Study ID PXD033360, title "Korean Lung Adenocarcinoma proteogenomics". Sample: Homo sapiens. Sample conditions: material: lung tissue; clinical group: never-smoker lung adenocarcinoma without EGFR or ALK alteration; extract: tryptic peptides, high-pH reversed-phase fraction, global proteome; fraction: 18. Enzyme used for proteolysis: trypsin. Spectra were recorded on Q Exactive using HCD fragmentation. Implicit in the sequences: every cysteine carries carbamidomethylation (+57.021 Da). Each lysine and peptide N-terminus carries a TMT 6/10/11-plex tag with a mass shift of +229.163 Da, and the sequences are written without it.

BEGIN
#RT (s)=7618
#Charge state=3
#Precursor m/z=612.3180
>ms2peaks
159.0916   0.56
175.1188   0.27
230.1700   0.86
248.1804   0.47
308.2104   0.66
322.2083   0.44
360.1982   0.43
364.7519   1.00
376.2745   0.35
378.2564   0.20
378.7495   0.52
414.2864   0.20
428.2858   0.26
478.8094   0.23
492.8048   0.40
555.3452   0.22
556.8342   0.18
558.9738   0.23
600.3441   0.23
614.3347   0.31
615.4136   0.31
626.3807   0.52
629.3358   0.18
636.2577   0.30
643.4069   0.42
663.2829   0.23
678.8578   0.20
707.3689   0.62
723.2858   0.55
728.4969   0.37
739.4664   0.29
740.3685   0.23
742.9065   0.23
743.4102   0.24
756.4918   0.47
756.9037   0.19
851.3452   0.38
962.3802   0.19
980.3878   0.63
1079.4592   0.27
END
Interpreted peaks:
  636.2577 y4
  723.2858 y5
  851.3452 y6
  980.3878 y7
  1079.4592 y8
  643.4069 b4
  322.2083 b4(2+)
  756.4918 b5
  378.7495 b5(2+)
  428.2858 b6(2+)
  492.8048 b7(2+)
  556.8342 b8(2+)
  600.3441 b9(2+)
  962.3802 y7-18
  555.3452 b3-17
  626.3807 b4-17
  739.4664 b5-17
  615.4136 a4
  728.4969 a5
  159.0916 W immonium
  230.1700 whole tag
Candidates:
1. RVSAIVEQSWRDC (prob. 99%)
PTMs: only the fixed ones; Precursor error: -2.0 ppm; Cleavages seen: 6 of 12; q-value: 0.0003; Neutral mass: 1833.932 Da